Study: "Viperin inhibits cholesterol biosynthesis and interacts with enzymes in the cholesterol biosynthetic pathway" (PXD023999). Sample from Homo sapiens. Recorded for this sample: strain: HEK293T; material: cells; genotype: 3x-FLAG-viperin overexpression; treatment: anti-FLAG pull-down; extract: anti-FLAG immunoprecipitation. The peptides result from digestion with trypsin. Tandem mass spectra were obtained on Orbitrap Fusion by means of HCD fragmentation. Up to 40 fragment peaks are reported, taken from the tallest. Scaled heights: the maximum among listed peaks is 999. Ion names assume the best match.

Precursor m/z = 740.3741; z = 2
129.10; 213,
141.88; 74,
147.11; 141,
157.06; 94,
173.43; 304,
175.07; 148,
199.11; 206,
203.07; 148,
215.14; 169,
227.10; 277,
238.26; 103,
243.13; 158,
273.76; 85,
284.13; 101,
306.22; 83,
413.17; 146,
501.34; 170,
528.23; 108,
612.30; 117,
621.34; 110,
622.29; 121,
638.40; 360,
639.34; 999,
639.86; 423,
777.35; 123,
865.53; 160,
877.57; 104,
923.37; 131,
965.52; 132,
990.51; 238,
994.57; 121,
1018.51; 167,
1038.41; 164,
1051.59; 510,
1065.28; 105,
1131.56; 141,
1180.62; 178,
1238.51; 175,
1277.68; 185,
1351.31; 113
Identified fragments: 147.11 (y1), 501.34 (y5), 638.40 (y6), 865.53 (y8), 994.57 (y9), 1051.59 (y10), 1180.62 (y11), 1277.68 (y12), 639.34 (y12^2+), 203.07 (b2), 129.10 (y1-H2O), 175.07 (a2), 199.11 (PE-CO internal), 227.10 (PE internal), 284.13 (PEG internal), 413.17 (PEGE internal)
Plausible peptides:
1) SDPEGENIHAGLLK (0.99)
Modifications: none
Calculated mass: 1478.7365 Da
Share of listed intensity explained: 53%
Bonds covered: 8 of 13
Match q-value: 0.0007
Protein match: Pyridoxal-dependent decarboxylase domain-containing protein 1 (PDXDC1, Q6P996)
Organism: Homo sapiens
Order not fixed by the main ion series: S1-D2, N7-I8, A10-L13